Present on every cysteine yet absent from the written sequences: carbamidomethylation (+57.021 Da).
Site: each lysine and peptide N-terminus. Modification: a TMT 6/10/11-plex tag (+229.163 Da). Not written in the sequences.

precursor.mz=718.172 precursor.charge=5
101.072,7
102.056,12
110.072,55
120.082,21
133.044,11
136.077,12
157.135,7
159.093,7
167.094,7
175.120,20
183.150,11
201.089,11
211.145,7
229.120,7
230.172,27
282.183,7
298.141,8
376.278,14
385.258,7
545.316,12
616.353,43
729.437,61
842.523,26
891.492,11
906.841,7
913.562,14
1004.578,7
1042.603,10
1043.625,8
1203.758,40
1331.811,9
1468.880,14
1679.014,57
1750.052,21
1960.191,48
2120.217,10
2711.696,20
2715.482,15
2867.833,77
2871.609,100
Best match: AAHPEVGIVTAAIDETLNEHGYIVPGLGDAGDR (60%)
Measured neutral mass: 3585.824 Da
Fragment ions: {"y1": 175.12, "b7": 891.49, "b8": 1004.58, "imm E": 102.06, "imm H": 110.07, "imm Y": 136.08, "tag ion": 230.17}

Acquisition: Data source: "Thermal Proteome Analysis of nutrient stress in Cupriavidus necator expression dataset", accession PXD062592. Source organism: Cupriavidus necator H16. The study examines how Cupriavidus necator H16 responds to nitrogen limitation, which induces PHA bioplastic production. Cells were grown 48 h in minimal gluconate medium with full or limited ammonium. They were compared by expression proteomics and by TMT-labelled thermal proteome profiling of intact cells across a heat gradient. The proteins had been digested by trypsin. MS instrument: Q Exactive. Fragment peaks have been charge-reduced to 1+ wherever their charge could be determined.